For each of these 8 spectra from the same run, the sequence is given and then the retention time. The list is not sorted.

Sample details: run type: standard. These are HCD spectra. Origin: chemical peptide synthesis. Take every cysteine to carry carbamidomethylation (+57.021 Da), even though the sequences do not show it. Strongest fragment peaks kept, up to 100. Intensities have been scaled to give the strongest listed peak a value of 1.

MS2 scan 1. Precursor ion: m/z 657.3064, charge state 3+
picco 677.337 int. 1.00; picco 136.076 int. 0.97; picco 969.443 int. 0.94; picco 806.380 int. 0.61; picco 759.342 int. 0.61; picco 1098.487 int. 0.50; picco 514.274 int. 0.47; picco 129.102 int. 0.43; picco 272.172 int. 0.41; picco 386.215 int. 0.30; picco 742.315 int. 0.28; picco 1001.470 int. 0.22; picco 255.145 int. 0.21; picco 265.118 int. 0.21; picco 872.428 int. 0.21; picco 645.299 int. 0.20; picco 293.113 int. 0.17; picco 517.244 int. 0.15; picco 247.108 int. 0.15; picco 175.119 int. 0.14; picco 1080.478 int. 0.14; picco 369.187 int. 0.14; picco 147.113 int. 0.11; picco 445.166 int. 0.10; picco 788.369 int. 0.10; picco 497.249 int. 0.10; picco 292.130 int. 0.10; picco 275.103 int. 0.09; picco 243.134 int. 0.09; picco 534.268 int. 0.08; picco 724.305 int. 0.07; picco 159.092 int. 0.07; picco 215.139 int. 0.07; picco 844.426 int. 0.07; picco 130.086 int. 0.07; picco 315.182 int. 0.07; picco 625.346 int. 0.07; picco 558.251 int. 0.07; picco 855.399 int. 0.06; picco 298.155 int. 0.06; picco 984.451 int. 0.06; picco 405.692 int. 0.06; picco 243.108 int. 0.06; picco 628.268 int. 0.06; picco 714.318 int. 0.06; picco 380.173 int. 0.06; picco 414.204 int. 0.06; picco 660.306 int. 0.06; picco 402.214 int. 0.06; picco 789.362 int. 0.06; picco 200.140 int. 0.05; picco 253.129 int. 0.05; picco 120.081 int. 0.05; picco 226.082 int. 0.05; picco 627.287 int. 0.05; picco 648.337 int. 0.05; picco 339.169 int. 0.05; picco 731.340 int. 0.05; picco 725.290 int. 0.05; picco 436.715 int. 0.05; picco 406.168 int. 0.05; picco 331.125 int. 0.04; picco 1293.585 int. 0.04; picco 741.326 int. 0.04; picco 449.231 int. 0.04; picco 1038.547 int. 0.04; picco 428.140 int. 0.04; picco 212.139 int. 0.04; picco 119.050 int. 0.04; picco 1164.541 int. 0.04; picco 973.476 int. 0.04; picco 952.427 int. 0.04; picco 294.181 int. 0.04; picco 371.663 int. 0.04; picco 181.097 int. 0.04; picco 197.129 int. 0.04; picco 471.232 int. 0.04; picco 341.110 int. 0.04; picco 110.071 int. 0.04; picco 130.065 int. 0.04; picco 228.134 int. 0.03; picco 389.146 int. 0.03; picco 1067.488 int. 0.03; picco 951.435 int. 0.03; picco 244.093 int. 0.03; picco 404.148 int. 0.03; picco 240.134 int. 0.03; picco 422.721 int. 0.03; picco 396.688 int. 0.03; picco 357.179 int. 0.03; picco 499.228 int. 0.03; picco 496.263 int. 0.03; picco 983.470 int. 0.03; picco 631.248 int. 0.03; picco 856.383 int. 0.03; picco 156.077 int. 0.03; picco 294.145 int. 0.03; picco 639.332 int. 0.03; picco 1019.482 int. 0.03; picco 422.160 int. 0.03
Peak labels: 175.119 is y1+, 272.172 is y2+, 386.215 is y3+, 514.274 is y4+, 677.337 is y5+, 339.169 is y5++, 806.380 is y6+, 969.443 is y7+, 1098.487 is y8+, 315.182 is b2+, 402.214 is b3+, 517.244 is b4+, 645.299 is b5+, 759.342 is b6+, 380.173 is b6++, 872.428 is b7+, 436.715 is b7++, 1001.470 is b8+, 1164.541 is b9+, 1293.585 is b10+, 255.145 is y2-NH3+, 369.187 is y3-NH3+, 496.263 is y4-H2O+, 497.249 is y4-NH3+, 660.306 is y5-NH3+, 788.369 is y6-H2O+, 951.435 is y7-H2O+, 1080.478 is y8-H2O+, 298.155 is b2-NH3+, 499.228 is b4-H2O+, 627.287 is b5-H2O+, 628.268 is b5-NH3+, 741.326 is b6-H2O+, 742.315 is b6-NH3+, 371.663 is b6-NH3++, 855.399 is b7-NH3+, 984.451 is b8-NH3+, 844.426 is a7+, 973.476 is a8+, 200.140 is int. NI-CO, 215.139 is int. IE-CO, 228.134 is int. NI, 243.108 is int. QN, 243.134 is int. IE, 244.093 is int. DQ, 265.118 is int. EY-CO, 275.103 is int. EY-H2O, 292.130 is int. YQ, 293.113 is int. EY, 331.125 is int. SDQ, 357.179 is int. NIE, 389.146 is int. WSD, 445.166 is int. SDQN, 136.076 is immonium Y, 159.092 is immonium W
Top candidate: KWSDQNIEYEYQNPR
Chance of being right: 99%
tR = 29.3 min

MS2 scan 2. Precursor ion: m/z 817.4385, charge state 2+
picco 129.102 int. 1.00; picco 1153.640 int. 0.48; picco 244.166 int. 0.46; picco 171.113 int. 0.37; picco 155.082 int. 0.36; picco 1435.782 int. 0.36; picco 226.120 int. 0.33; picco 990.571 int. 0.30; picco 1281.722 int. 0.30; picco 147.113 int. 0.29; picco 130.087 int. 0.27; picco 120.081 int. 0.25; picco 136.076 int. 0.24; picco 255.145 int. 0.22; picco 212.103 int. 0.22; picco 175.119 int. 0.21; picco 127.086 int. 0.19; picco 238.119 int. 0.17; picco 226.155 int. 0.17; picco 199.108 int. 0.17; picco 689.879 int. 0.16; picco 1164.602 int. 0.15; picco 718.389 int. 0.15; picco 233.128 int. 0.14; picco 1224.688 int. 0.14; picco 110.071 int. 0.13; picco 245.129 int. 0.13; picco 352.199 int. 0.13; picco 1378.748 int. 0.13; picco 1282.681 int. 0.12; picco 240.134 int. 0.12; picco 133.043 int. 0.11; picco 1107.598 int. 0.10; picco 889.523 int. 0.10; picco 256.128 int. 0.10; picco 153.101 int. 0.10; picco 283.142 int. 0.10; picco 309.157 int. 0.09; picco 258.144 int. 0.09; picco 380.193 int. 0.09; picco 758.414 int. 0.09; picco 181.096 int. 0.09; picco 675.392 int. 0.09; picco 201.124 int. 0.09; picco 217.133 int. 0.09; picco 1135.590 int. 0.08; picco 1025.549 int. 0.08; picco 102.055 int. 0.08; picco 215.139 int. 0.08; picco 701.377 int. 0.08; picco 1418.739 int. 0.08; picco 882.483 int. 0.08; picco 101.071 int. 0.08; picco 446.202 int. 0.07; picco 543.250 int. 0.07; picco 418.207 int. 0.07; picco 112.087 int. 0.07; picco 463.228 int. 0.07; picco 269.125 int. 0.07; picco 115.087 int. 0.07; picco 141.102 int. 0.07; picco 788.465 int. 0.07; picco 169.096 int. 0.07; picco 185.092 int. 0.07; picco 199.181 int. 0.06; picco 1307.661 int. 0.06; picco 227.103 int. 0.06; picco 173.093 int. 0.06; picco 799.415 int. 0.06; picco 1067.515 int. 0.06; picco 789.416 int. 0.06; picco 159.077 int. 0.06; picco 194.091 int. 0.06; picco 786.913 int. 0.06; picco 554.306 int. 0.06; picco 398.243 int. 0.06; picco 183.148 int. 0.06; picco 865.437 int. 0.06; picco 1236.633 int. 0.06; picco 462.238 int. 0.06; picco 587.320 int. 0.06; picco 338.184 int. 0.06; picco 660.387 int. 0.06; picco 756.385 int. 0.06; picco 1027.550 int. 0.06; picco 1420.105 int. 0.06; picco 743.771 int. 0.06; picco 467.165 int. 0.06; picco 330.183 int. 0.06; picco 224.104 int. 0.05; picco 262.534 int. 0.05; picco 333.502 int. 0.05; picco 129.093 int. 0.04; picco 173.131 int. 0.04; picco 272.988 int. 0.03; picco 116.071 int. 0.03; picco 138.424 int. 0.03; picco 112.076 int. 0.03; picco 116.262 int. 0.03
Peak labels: 147.113 is y1+, 244.166 is y2+, 675.392 is y5+, 889.523 is y7+, 990.571 is y8+, 1153.640 is y9+, 1224.688 is y10+, 1378.748 is y12+, 689.879 is y12++, 1435.782 is y13+, 718.389 is y13++, 199.108 is b2+, 256.128 is b3+, 129.102 is y1-H2O+, 130.087 is y1-NH3+, 226.155 is y2-H2O+, 1418.739 is y13-NH3+, 758.414 is y14-NH3++, 181.096 is b2-H2O+, 238.119 is b3-H2O+, 463.228 is b6-H2O+, 171.113 is a2+, 212.103 is int. GPG, 226.120 is int. PGA, 283.142 is int. GPGA, 309.157 is int. PGPG, 380.193 is int. PGPGA, 101.071 is immonium Q, 112.087 is immonium R-NH3, 120.081 is immonium F, 136.076 is immonium Y
Top candidate: TPGPGAYTTLRQFPK
Chance of being right: 99%
tR = 32.8 min

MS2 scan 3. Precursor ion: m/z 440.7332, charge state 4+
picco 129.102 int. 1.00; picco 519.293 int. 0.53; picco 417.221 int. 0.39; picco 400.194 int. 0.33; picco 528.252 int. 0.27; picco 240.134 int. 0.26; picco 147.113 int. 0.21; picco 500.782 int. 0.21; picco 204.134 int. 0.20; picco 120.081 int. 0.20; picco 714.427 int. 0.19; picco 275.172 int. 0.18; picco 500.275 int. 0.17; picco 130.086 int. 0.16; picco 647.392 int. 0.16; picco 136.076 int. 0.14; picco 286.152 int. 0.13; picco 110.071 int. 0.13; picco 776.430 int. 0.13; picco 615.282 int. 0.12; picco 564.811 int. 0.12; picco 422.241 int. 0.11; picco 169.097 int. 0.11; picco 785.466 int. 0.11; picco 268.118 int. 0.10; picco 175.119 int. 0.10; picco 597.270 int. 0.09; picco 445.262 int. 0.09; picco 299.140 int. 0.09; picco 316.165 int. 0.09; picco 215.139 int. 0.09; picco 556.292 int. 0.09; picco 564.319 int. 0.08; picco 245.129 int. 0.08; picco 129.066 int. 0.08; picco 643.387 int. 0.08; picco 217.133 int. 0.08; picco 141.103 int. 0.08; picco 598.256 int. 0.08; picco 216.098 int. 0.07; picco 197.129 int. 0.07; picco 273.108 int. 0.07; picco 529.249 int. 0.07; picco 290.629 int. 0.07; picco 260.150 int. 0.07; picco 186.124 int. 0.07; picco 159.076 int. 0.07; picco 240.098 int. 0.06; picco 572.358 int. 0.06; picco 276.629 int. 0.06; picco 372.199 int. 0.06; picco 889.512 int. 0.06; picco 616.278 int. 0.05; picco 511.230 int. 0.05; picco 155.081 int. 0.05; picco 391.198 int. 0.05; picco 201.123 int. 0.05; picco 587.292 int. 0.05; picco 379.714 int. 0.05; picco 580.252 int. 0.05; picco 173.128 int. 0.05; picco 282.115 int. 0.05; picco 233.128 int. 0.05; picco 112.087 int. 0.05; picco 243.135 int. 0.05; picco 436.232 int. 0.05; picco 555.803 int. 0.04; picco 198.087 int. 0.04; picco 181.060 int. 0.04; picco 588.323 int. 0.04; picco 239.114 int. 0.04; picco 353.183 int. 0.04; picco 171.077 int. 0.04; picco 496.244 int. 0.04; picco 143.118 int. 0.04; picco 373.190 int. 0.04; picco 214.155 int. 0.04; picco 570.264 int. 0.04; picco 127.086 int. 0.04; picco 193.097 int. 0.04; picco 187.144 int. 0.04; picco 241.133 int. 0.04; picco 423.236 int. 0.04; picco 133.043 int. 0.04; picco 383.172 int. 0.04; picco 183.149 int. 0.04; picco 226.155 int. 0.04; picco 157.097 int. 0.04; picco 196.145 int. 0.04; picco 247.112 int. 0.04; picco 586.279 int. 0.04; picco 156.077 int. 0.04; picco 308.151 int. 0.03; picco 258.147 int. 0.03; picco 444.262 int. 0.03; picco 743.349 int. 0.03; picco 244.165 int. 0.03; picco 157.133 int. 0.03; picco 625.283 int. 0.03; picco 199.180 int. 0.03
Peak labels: 147.113 is y1+, 204.134 is y2+, 275.172 is y3+, 422.241 is y4+, 519.293 is y5+, 260.150 is y5++, 647.392 is y6+, 776.430 is y7+, 889.512 is y8+, 445.262 is y8++, 286.152 is b2+, 400.194 is b3+, 528.252 is b4+, 615.282 is b5+, 743.349 is b6+, 129.102 is y1-H2O+, 130.086 is y1-NH3+, 186.124 is y2-H2O+, 258.147 is y3-NH3+, 379.714 is y7-H2O++, 500.782 is y9-NH3++, 564.319 is y10-H2O++, 564.811 is y10-NH3++, 383.172 is b3-NH3+, 511.230 is b4-NH3+, 597.270 is b5-H2O+, 598.256 is b5-NH3+, 299.140 is b5-H2O++, 372.199 is a3+, 587.292 is a5+, 436.232 is parent-H2O++++, 129.066 is int. AG, 198.087 is int. QS-H2O, 215.139 is int. LE-CO, 216.098 is int. QS, 217.133 is int. PF-CO, 226.155 is int. KP, 243.135 is int. LE, 245.129 is int. PF, 316.165 is int. PFA, 373.190 is int. PFAG, 444.262 is int. KPFA, 112.087 is immonium R-NH3, 120.081 is immonium F
Top candidate: RENQSQQLEKPFAGK
Chance of being right: 99%
tR = 21.0 min

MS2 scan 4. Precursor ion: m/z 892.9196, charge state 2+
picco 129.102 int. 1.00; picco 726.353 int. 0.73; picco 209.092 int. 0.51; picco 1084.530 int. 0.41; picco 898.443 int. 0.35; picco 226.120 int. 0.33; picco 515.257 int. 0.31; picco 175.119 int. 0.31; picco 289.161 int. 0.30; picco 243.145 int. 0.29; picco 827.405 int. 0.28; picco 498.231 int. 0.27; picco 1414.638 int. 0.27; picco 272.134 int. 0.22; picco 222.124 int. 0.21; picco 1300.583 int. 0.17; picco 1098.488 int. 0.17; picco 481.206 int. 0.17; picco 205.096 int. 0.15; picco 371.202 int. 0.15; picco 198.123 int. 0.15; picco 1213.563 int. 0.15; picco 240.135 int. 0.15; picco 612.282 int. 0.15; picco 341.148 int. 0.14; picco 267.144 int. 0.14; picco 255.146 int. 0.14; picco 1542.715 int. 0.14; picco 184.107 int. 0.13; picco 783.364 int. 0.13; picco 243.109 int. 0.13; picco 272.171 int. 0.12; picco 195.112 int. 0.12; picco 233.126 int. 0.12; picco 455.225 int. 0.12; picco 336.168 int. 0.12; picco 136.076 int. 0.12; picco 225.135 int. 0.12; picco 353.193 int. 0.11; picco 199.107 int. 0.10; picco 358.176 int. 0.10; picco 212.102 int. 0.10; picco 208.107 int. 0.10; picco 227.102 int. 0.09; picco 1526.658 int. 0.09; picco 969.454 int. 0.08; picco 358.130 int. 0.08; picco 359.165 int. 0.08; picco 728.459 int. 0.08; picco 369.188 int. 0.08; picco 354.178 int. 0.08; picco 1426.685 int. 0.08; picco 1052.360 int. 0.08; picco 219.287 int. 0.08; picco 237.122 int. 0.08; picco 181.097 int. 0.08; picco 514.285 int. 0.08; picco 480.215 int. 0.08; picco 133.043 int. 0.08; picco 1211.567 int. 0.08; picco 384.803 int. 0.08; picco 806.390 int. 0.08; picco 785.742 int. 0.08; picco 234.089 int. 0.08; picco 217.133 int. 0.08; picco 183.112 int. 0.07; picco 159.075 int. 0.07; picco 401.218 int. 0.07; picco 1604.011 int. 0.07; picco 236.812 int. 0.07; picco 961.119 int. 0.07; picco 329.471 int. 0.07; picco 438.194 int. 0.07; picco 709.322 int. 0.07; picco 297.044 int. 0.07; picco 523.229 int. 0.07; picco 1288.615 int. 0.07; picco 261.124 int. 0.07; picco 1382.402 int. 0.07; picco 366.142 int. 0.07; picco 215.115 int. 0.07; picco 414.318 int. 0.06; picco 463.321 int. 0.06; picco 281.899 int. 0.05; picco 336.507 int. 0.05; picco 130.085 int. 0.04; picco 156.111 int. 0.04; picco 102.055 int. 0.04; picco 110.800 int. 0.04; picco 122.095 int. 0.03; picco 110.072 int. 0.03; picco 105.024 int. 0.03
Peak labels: 175.119 is y1+, 289.161 is y2+, 515.257 is y4+, 726.353 is y6+, 827.405 is y7+, 898.443 is y8+, 1084.530 is y9+, 1213.563 is y10+, 1300.583 is y11+, 1414.638 is y12+, 1542.715 is y13+, 243.145 is b2+, 371.202 is b3+, 272.134 is y2-NH3+, 498.231 is y4-NH3+, 612.282 is y5-NH3+, 709.322 is y6-NH3+, 225.135 is b2-H2O+, 226.120 is b2-NH3+, 353.193 is b3-H2O+, 354.178 is b3-NH3+, 181.097 is int. TP-H2O, 184.107 is int. PN-CO, 199.107 is int. TP, 209.092 is int. PE-H2O, 212.102 is int. PN, 215.115 is int. QN-CO, 227.102 is int. PE, 243.109 is int. QN, 341.148 is int. NPE, 102.055 is immonium E
Top candidate: NKQNSEWATPNPENR
Chance of being right: 99%
tR = 22.7 min

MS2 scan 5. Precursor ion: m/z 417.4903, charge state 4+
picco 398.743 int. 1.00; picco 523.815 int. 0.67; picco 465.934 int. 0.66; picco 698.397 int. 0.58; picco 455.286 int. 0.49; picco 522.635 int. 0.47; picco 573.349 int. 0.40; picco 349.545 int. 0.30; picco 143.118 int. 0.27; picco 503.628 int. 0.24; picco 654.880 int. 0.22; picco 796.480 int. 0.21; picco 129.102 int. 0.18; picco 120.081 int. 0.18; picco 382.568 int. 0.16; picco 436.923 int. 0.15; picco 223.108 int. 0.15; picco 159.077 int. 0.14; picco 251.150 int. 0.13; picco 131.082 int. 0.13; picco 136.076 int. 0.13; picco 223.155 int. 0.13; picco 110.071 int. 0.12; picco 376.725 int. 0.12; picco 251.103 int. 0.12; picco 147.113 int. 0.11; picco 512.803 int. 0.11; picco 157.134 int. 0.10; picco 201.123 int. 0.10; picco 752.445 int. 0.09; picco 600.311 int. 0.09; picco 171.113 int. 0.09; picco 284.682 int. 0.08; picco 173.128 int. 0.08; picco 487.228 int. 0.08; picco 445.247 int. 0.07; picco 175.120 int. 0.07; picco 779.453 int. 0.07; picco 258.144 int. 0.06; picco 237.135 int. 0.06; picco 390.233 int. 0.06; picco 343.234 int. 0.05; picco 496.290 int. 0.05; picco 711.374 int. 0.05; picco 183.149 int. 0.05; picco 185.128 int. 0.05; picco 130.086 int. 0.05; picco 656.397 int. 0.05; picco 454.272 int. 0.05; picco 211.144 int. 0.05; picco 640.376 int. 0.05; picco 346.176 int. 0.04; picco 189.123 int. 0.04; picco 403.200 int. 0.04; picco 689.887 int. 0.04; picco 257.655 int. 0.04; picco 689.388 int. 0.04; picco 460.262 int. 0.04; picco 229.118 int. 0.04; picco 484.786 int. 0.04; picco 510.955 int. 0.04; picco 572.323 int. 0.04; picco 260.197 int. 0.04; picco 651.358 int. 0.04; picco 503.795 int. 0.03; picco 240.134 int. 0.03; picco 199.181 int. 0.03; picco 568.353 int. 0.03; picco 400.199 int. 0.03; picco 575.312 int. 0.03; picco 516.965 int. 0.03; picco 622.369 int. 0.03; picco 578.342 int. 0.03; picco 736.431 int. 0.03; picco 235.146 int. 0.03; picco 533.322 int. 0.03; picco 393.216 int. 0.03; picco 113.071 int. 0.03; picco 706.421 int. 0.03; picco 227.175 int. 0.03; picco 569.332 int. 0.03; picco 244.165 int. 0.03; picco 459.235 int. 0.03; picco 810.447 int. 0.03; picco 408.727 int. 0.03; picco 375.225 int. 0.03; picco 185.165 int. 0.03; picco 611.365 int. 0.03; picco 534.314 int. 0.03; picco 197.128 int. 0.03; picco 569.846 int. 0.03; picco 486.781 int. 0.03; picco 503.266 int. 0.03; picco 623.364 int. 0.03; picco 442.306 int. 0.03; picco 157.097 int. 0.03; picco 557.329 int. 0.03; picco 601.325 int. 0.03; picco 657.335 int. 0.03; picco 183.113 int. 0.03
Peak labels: 175.120 is y1+, 796.480 is y7+, 398.743 is y7++, 455.286 is y8++, 523.815 is y9++, 349.545 is y9+++, 573.349 is y10++, 382.568 is y10+++, 654.880 is y11++, 436.923 is y11+++, 698.397 is y12++, 465.934 is y12+++, 503.628 is y13+++, 522.635 is y14+++, 159.077 is b2+, 779.453 is y7-NH3+, 390.233 is y7-NH3++, 689.388 is y12-H2O++, 689.887 is y12-NH3++, 131.082 is a2+, 244.165 is a3+, 143.118 is int. GI-CO, 171.113 is int. GI, 173.128 is int. IS-CO, 183.113 is int. IS-H2O, 183.149 is int. IP-CO, 201.123 is int. IS, 211.144 is int. IP, 223.108 is int. SY-CO, 223.155 is int. HI-CO, 237.135 is int. VH, 240.134 is int. GIS-H2O, 251.103 is int. SY, 251.150 is int. HI, 258.144 is int. GIS, 400.199 is int. YVH, 487.228 is int. SYVH, 622.369 is int. PPLRTG, 110.071 is immonium H, 136.076 is immonium Y
Top candidate: TGISYVHIPPLRTGR
Chance of being right: 99%
tR = 35.8 min

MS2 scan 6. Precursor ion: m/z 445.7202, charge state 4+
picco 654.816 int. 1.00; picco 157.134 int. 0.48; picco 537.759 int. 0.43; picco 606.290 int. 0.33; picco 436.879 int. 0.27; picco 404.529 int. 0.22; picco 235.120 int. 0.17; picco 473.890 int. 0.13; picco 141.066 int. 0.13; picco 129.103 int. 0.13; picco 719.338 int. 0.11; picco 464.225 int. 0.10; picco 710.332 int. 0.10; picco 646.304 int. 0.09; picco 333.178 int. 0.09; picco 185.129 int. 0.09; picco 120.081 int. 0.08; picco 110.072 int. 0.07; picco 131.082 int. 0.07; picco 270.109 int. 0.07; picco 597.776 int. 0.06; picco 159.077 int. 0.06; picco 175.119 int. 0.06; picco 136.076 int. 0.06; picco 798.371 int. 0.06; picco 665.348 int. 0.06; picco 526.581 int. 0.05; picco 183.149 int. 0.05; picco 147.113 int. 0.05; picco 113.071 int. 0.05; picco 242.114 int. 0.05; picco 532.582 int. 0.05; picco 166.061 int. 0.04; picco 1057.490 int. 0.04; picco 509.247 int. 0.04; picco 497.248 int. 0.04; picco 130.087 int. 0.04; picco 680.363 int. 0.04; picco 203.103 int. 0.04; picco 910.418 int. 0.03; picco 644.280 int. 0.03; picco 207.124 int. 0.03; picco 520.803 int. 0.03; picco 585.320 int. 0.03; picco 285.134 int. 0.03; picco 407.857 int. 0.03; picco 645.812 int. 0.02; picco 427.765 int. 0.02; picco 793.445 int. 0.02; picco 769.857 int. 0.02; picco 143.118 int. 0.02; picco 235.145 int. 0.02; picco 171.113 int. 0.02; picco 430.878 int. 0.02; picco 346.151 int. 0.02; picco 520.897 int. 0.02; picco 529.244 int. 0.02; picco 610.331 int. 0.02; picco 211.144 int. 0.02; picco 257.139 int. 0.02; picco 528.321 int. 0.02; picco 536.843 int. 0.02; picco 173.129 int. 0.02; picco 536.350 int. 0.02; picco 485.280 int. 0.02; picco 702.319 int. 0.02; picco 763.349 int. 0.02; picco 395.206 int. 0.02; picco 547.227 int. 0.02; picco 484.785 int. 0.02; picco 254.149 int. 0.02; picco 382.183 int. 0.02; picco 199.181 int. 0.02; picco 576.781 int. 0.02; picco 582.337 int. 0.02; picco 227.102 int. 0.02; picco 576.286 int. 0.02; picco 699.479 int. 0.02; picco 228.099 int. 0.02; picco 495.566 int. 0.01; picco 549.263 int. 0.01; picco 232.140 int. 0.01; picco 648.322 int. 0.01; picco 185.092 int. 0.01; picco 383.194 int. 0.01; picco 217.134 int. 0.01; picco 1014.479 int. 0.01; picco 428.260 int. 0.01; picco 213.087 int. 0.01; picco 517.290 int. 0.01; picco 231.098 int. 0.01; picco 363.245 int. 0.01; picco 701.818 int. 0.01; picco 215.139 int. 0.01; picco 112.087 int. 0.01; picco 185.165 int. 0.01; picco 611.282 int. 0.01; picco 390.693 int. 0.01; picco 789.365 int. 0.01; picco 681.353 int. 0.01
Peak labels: 175.119 is y1+, 232.140 is y2+, 395.206 is y3+, 509.247 is y4+, 665.348 is y5+, 333.178 is y5++, 390.693 is y6++, 464.225 is y7++, 537.759 is y8++, 606.290 is y9++, 404.529 is y9+++, 654.816 is y10++, 436.879 is y10+++, 719.338 is y11++, 769.857 is y12++, 798.371 is y13++, 532.582 is y13+++, 185.129 is b2+, 648.322 is y5-NH3+, 763.349 is y6-NH3+, 910.418 is y7-NH3+, 1057.490 is y8-NH3+, 529.244 is y8-NH3++, 597.776 is y9-NH3++, 645.812 is y10-H2O++, 646.304 is y10-NH3++, 710.332 is y11-H2O++, 789.365 is y13-H2O++, 157.134 is a2+, 131.082 is int. GT-CO, 141.066 is int. GT-H2O, 143.118 is int. LG-CO, 159.077 is int. GT, 171.113 is int. LG, 203.103 is int. TE-CO, 207.124 is int. PH-CO, 213.087 is int. TE-H2O, 227.102 is int. EP, 231.098 is int. TE, 235.120 is int. PH, 257.139 is int. HF-CO, 285.134 is int. HF, 547.227 is int. HFFD, 644.280 is int. PHFFD, 110.072 is immonium H, 112.087 is immonium R-NH3, 120.081 is immonium F, 136.076 is immonium Y
Top candidate: ALGTEPHFFDRNYGR
Chance of being right: 99%
tR = 31.5 min

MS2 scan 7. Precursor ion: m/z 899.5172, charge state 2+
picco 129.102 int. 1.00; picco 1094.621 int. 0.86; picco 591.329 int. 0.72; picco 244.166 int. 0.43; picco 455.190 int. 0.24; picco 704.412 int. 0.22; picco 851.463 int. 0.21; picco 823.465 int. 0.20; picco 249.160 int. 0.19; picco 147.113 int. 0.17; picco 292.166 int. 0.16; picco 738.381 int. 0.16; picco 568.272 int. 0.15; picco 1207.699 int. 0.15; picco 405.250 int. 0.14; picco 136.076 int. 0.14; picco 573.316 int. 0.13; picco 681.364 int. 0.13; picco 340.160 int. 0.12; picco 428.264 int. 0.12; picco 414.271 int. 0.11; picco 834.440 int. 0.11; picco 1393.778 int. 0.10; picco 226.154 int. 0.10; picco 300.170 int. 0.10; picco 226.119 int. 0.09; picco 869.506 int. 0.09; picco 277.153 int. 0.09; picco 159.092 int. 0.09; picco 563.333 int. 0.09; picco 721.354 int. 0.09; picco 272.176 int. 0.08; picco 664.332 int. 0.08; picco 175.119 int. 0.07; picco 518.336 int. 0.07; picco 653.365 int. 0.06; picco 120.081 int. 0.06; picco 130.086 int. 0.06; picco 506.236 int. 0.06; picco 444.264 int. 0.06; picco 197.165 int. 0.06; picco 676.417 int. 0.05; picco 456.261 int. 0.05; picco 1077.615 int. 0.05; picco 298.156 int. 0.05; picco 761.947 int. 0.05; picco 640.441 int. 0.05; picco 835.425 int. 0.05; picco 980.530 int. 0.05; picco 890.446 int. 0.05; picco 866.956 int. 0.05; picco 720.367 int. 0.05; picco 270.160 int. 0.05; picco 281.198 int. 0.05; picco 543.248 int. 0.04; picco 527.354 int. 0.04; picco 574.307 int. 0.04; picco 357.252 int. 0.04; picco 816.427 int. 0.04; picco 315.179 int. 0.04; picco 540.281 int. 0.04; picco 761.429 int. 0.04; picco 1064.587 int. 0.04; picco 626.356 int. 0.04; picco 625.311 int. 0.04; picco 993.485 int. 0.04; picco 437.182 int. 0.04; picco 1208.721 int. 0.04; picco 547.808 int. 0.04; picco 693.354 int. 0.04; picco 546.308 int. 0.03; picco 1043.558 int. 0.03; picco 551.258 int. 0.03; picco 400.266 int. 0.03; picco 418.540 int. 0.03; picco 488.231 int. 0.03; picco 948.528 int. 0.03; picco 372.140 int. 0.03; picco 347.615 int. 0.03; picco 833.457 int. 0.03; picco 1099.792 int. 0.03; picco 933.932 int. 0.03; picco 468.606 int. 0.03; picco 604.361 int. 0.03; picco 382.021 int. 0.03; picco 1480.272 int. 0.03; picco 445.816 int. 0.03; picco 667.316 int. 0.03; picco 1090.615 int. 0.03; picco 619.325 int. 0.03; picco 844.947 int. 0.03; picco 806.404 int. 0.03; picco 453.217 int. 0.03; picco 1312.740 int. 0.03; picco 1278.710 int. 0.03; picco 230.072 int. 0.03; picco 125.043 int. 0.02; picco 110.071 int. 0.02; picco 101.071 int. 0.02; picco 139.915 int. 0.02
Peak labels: 147.113 is y1+, 244.166 is y2+, 357.252 is y3+, 414.271 is y4+, 527.354 is y5+, 640.441 is y6+, 869.506 is y8+, 1094.621 is y10+, 547.808 is y10++, 1207.699 is y11+, 604.361 is y11++, 1393.778 is y12+, 761.429 is y13++, 277.153 is b2+, 405.250 is b3+, 591.329 is b4+, 704.412 is b5+, 1043.558 is b8+, 129.102 is y1-H2O+, 130.086 is y1-NH3+, 226.154 is y2-H2O+, 980.530 is y9-NH3+, 573.316 is b4-H2O+, 574.307 is b4-NH3+, 456.261 is b7-H2O++, 249.160 is a2+, 563.333 is a4+, 676.417 is a5+, 226.119 is int. PQ, 272.176 is int. WI-CO, 292.166 is int. YK, 300.170 is int. WI, 315.179 is int. KW, 340.160 is int. PQN, 428.264 is int. KWI, 455.190 is int. PQND, 568.272 is int. PQNDL, 101.071 is immonium Q, 136.076 is immonium Y, 159.092 is immonium W
Top candidate: LYKWIPQNDLLGLPK
Chance of being right: 99%
tR = 47.1 min

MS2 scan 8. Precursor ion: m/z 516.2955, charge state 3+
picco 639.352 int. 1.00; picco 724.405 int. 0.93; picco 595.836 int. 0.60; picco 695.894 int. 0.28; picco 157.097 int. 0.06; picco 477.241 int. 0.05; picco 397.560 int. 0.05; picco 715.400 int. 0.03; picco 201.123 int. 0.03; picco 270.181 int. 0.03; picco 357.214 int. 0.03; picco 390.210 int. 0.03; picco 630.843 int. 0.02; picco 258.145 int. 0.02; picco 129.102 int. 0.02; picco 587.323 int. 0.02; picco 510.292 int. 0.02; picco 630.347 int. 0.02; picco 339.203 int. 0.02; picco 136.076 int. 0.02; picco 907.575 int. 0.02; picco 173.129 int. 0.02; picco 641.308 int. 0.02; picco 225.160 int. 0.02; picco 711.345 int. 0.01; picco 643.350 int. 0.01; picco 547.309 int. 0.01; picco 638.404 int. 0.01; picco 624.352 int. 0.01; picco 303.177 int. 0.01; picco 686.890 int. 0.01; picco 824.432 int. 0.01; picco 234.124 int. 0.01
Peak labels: 303.177 is y3+, 390.210 is y4+, 477.241 is y5+, 711.345 is y7+, 824.432 is y8+, 547.309 is y10++, 595.836 is y11++, 639.352 is y12++, 695.894 is y13++, 724.405 is y14++, 157.097 is b2+, 270.181 is b3+, 357.214 is b4+, 907.575 is b9+, 686.890 is b14++, 587.323 is y11-NH3++, 630.347 is y12-H2O++, 630.843 is y12-NH3++, 715.400 is y14-H2O++, 339.203 is b4-H2O+, 129.102 is a2+, 510.292 is parent-H2O+++, 173.129 is int. IS-CO, 201.123 is int. IS, 258.145 is int. GIS, 136.076 is immonium Y
Top candidate: VGISPLRLAYSSAGR
Chance of being right: 99%
tR = 38.3 min